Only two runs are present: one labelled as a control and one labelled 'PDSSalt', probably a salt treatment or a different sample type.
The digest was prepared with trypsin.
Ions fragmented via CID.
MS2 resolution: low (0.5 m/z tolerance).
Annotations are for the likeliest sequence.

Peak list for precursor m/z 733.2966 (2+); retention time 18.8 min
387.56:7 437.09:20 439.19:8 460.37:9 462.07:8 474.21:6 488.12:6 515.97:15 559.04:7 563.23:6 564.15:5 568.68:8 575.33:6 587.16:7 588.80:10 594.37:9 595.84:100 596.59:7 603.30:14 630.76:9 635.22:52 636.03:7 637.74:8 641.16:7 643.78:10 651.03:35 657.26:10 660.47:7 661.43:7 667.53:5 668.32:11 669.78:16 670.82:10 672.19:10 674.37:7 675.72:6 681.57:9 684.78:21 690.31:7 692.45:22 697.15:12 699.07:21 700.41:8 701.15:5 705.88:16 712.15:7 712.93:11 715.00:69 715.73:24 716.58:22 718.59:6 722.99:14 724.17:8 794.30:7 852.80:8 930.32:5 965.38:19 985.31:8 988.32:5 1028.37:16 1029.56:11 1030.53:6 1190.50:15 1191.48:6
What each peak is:
| m/z | ion |
|---|---|
| 460.37 | y6+ |
| 794.30 | y10+ |
| 965.38 | y13+ +GGG |
| 1190.50 | y15+ +PQ |
| 595.84 | y15++ |
| 672.19 | b7+ |
| 712.15 | b8-NH3+ |
| 988.32 | b11-H2O+ |
| 587.16 | a6+ |
| 1191.48 | y15+ iso1 |
Matches:
#1 DC[+57.0215]PQGGGGGGYGGGGGR (confidence 90%)
Formula: C56H84N22O23S
Explained intensity: 21%
Precursor neutral mass: 1464.579 Da
Order not shown by the fragments: D1-C2, P3-Q4, G8-Y11, G12-R17